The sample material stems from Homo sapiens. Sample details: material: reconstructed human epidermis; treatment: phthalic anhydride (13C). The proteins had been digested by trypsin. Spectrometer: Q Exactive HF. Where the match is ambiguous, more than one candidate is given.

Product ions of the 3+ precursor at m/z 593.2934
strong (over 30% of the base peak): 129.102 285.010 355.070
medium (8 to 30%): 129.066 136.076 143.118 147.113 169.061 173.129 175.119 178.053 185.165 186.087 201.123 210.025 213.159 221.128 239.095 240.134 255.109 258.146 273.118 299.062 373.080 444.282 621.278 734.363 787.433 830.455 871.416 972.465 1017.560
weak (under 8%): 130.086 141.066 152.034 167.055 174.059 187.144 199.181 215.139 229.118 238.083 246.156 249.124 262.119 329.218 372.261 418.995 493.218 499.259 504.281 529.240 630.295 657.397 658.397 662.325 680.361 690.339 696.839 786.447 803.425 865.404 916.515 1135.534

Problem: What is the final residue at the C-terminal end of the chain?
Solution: R, that is, arginine.

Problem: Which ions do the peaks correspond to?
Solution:
m/z 175.119: y1 +R
m/z 493.218: y4 +GC[+57.0215]T
m/z 621.278: y5 +Q
m/z 734.363: y6 +L
m/z 871.416: y7 +H
m/z 972.465: y8 +T
m/z 1135.534: y9 +Y
m/z 696.839: y12^2 +GSL
m/z 186.087: b2 +GQ
m/z 273.118: b3 +S
m/z 169.061: b2-NH3
m/z 255.109: b3-H2O
m/z 240.134: internal SLG-H2O
m/z 258.146: internal SLG
m/z 136.076: Imm-Y

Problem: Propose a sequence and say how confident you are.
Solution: {"GQSLGSLYTHLQGC[+57.0215]TR": 0.99}

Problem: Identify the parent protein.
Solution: Envoplakin (EVPL, Q92817), residues 222 to 237.

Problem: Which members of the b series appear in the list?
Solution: b2 and b3.

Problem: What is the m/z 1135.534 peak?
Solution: m/z 1135.534 represents y9, namely the last 9 residues (YTHLQGCTR), charge 1+.

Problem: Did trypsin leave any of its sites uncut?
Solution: No missed cleavages.